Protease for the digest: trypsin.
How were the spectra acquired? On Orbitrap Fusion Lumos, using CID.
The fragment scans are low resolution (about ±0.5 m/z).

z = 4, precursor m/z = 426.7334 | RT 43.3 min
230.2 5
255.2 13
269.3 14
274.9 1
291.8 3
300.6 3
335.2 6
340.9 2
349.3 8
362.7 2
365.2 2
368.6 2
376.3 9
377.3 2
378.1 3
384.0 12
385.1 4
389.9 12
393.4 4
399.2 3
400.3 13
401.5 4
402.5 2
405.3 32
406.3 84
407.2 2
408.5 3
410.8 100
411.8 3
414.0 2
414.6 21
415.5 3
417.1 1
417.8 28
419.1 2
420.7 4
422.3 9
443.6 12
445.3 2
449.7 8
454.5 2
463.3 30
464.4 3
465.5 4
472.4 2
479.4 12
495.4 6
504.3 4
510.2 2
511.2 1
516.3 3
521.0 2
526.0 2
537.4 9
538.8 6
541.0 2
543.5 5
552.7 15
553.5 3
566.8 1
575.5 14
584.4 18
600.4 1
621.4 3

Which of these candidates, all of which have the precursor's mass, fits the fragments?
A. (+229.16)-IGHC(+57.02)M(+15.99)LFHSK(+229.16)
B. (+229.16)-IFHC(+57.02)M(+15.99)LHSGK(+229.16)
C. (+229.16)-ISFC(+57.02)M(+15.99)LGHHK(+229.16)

Choice A ((+229.16)-IGHC(+57.02)M(+15.99)LFHSK(+229.16)).

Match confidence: confident
Annotated peaks:
  269.3 b3++
  376.3 y1+
  377.3 y1+ 13C
  400.3 b2+
  463.3 y2+
  464.4 y2+ 13C
  479.4 b6++
  537.4 b3+
  575.5 y7-H2O++
  584.4 y7++